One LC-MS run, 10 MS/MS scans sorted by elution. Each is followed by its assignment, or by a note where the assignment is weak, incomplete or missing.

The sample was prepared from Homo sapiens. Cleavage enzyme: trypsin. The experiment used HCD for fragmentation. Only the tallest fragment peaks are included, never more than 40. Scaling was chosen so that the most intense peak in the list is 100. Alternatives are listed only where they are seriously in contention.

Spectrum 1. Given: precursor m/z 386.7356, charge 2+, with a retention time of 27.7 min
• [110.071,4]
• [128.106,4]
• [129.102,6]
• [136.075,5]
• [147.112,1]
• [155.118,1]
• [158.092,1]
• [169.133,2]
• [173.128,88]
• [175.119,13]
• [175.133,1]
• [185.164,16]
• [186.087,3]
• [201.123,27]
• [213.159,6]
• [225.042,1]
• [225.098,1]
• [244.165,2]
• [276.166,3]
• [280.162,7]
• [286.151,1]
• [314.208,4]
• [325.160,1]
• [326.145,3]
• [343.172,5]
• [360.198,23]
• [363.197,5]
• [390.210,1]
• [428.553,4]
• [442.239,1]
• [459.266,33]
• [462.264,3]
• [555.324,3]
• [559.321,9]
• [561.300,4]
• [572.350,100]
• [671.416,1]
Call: TVLVGQR
Reliability: 0.99
Competing matches: none
Mods: none
Matched intensity: 83%
Cleavages seen: 5 of 6
Species: Homo sapiens
Neutral mass: 771.457 Da
Fragment annotation:
mz,ion
158.092,y1-NH3
173.128,a2
175.119,y1
185.164,int(VL-CO)
186.087,int(GQ)
201.123,b2
213.159,int(VL)
286.151,y2-NH3
314.208,b3
343.172,y3-NH3
360.198,y3
442.239,y4-NH3
459.266,y4
555.324,y5-NH3
572.350,y5
671.416,y6

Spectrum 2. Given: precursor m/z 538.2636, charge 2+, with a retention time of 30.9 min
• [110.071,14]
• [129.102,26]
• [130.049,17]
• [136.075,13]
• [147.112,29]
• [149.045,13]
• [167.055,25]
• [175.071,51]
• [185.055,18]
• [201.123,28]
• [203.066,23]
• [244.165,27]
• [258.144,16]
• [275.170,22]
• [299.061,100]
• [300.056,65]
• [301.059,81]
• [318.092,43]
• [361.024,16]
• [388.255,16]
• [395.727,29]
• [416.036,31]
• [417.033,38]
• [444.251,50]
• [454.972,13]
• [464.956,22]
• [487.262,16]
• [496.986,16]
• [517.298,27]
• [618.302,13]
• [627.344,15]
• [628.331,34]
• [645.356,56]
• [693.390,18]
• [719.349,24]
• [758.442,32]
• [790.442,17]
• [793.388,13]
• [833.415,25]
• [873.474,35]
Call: DSDIQQ(deam)LQK
Reliability: 0.98
Competing matches: none
Mods: deamidation on Q6
Matched intensity: 37%
Cleavages seen: 7 of 8
Species: Homo sapiens
Neutral mass: 1074.513 Da
Fragment annotation:
mz,ion
129.102,y1-H2O
147.112,y1
175.071,a2
185.055,b2-H2O
203.066,b2
258.144,y2-NH3
275.170,y2
318.092,b3
388.255,y3
517.298,y4
628.331,y5-NH3
645.356,y5
758.442,y6
873.474,y7

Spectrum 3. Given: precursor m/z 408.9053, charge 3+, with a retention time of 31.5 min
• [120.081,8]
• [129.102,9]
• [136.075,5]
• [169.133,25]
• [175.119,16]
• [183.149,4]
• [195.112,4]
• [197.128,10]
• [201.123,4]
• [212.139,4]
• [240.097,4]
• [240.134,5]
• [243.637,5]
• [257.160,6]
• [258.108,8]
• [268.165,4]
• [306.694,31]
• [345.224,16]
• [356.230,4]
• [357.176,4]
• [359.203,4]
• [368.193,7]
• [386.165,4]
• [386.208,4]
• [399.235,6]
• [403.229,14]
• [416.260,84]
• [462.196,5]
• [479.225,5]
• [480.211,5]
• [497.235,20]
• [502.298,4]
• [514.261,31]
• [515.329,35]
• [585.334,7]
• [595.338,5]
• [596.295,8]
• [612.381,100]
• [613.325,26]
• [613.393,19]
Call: KQQ(deam)QVPVAGIR
Reliability: 0.65
Competing matches: KQQQ(deam)VPVAGIR (0.30)
Positional isomers that this scan does not fully resolve.
Species: Homo sapiens
Neutral mass: 1223.694 Da
Fragment annotation (best match):
mz,ion
120.081,b2-H2O^2
169.133,int(VP-CO)
175.119,y1
197.128,int(VP)
240.134,b2-NH3
257.160,b2
258.108,int(QQ(deam))
268.165,int(PVA)
306.694,y6^2
345.224,y3
356.230,y7^2
357.176,int(Q(deam)QV)
368.193,b3-H2O
386.165,int(QQ(deam)Q)
399.235,y4-NH3
403.229,p-NH3^3
416.260,y4
497.235,b4-NH3
514.261,b4
515.329,y5
585.334,a5
612.381,y6
613.325,b5

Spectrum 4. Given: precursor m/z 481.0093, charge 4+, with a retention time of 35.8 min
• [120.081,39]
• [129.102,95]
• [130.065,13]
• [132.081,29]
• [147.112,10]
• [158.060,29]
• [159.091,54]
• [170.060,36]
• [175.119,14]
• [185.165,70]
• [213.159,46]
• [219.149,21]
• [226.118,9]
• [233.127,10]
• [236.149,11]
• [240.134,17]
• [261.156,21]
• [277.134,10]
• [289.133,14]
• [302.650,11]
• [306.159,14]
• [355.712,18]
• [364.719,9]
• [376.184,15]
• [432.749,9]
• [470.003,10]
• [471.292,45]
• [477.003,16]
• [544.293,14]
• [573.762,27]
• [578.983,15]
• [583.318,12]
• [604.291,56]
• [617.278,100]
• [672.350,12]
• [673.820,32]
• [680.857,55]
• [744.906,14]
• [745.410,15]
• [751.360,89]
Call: WFVKPYEKDEKPINK
Reliability: 0.99
Competing matches: none
Mods: none
Matched intensity: 39%
Cleavages seen: 7 of 14
Species: Homo sapiens
Neutral mass: 1920.008 Da
Fragment annotation:
mz,ion
120.081,F immonium
129.102,y1-H2O
147.112,y1
159.091,W immonium
236.149,y4^2
261.156,y2
306.159,a2
355.712,y6-H2O^2
364.719,y6^2
471.292,y4
544.293,b4-NH3
578.983,y14^3
672.350,y11-NH3^2
680.857,y11^2
744.906,y12^2
745.410,y12^2 M+1

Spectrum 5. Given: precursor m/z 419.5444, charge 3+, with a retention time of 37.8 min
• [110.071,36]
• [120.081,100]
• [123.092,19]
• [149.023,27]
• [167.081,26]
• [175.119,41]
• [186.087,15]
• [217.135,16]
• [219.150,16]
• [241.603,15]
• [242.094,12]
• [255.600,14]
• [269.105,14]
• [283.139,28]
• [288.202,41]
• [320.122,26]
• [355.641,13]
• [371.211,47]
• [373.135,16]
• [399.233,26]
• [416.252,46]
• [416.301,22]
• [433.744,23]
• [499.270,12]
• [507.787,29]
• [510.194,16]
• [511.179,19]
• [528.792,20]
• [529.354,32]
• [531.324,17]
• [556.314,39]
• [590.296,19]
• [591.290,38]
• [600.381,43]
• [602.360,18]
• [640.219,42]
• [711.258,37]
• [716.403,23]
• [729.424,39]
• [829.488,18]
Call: QMMHEALQLR
Reliability: 0.99
Competing matches: none
Mods: none
Matched intensity: 43%
Cleavages seen: 6 of 9
Species: Homo sapiens
Neutral mass: 1255.611 Da
Fragment annotation:
mz,ion
110.071,H immonium
175.119,y1
242.094,b2-H2O
255.600,b4-H2O^2
269.105,int(MH)
288.202,y2
320.122,b5-H2O^2
355.641,b6-H2O^2
373.135,b3-H2O
399.233,y3-NH3
433.744,y7^2
499.270,y8^2
510.194,b4-H2O
511.179,b4-NH3
600.381,y5
640.219,b5-NH3
711.258,b6-NH3
729.424,y6

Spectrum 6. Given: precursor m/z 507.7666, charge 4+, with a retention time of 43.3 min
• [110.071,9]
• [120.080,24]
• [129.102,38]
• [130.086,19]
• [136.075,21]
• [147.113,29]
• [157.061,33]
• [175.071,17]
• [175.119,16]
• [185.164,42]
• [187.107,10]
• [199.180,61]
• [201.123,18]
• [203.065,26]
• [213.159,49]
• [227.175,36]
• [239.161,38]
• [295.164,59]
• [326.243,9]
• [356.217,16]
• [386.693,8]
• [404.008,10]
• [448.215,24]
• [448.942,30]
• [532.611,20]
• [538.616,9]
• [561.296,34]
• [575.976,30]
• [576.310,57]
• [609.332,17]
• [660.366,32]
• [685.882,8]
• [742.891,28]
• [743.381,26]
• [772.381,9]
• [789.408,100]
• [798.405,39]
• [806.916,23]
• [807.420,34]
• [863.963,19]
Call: SDVLQDNKWSHLRGPFK with an M+1 precursor
Reliability: 0.85
Competing matches: none
Mods: none
Matched intensity: 33%
Cleavages seen: 5 of 16
Species: Homo sapiens
Neutral mass: 2027.037 Da (M+1 peak)
Fragment annotation:
mz,ion
110.071,H immonium
120.080,F immonium
129.102,y1-H2O
130.086,y1-NH3
147.113,y1
175.071,a2
203.065,b2
575.976,y14^3
576.310,y14^3 M+1
742.891,y12^2
798.405,y13-NH3^2
806.916,y13^2
807.420,y13^2 M+1

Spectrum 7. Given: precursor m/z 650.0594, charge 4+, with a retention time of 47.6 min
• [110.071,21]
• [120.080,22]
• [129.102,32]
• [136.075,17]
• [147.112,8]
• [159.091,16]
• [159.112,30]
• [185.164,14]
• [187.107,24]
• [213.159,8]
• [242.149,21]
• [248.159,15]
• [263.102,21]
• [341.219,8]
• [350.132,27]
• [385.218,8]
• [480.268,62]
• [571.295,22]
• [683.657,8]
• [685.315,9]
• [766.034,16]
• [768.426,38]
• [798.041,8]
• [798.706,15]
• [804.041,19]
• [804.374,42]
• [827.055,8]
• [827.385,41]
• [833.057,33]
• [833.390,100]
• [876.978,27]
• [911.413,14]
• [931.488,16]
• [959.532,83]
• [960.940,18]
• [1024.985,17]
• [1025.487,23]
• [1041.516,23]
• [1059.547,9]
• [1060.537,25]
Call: VSDFVKENSPEHWLQNDWHTK with an M+1 precursor
Reliability: 0.90
Competing matches: none
Mods: none
Matched intensity: 55%
Cleavages seen: 10 of 20
Species: Homo sapiens
Neutral mass: 2596.208 Da (M+1 peak)
Fragment annotation:
mz,ion
110.071,H immonium
120.080,F immonium
129.102,y1-H2O
147.112,y1
159.091,W immonium
159.112,a2
187.107,b2
248.159,y2
350.132,int(SDF)
385.218,y3
571.295,y4
683.657,y16^3
685.315,b12^2
804.041,y19^3
804.374,y19^3 M+1
833.057,y20^3
833.390,y20^3 M+1
911.413,y7-NH3
960.940,y15^2
1024.985,y16^2
1025.487,y16^2 M+1
1041.516,y8

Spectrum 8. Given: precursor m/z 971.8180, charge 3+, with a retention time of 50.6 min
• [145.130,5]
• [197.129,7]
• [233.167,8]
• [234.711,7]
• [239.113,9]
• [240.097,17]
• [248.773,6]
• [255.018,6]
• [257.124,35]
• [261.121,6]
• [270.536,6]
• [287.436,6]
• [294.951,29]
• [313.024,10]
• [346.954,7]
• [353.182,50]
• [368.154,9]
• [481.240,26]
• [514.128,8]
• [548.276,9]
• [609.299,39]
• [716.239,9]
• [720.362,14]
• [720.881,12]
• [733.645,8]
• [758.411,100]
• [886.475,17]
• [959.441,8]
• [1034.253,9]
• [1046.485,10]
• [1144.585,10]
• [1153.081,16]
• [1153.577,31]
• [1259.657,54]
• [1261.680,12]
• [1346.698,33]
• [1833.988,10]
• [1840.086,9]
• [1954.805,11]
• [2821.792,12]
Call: (pyro)-QIQQQPSGYVQQQASPYLQPLTGSQR
Reliability: 0.90
Competing matches: none
Mods: cyclisation to pyroglutamate on the N-terminus
Matched intensity: 63%
Cleavages seen: 8 of 25
Species: Homo sapiens
Neutral mass: 2912.432 Da
Fragment annotation:
mz,ion
197.129,a2
257.124,int(QQ)
261.121,int(PY)
353.182,b3
481.240,b4
548.276,y5
609.299,b5
758.411,y7
886.475,y8
1144.585,y21-NH3^2
1153.081,y21^2
1153.577,y21^2 M+1
1259.657,y11
1346.698,y12

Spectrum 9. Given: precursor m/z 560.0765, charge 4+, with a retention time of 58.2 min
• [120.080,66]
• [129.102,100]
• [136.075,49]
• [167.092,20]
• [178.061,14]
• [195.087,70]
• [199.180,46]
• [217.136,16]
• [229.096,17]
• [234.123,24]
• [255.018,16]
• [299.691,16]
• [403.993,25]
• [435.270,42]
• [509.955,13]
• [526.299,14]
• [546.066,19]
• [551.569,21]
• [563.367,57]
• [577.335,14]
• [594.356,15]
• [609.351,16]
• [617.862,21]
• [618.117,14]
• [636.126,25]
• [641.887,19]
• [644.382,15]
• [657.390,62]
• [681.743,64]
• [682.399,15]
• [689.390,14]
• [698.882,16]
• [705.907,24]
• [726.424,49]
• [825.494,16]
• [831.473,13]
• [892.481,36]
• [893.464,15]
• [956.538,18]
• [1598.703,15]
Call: GHLFRKGIMKIMVYKIFR
Reliability: 0.90
Competing matches: none
Mods: none
Matched intensity: 39%
Cleavages seen: 6 of 17
Species: Homo sapiens
Neutral mass: 2236.277 Da
Fragment annotation:
mz,ion
120.080,F immonium
136.075,Y immonium
167.092,a2
195.087,b2
435.270,y3
563.367,y4
681.743,y16^3
726.424,y5
825.494,y6
956.538,y7

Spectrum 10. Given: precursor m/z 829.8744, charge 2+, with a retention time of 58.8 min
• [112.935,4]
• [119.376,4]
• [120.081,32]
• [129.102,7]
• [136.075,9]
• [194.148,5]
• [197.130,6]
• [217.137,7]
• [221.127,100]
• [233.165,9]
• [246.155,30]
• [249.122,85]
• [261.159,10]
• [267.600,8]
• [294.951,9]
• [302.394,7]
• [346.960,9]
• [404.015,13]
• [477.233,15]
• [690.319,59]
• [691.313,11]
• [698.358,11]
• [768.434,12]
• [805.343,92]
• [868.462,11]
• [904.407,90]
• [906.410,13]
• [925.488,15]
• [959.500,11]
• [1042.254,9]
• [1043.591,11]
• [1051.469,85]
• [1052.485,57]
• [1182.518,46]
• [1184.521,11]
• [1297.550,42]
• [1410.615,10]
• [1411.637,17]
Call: TFLN(deam)MFVDSNQDAR
Reliability: 0.99
Competing matches: none
Mods: deamidation on N4
Matched intensity: 72%
Cleavages seen: 8 of 13
Species: Homo sapiens
Neutral mass: 1657.734 Da
Fragment annotation:
mz,ion
120.081,F immonium
221.127,a2
233.165,int(FL-CO)
246.155,y2
249.122,b2
261.159,int(FL)
477.233,b4
690.319,y6
805.343,y7
904.407,y8
1051.469,y9
1182.518,y10
1297.550,y11
1410.615,y12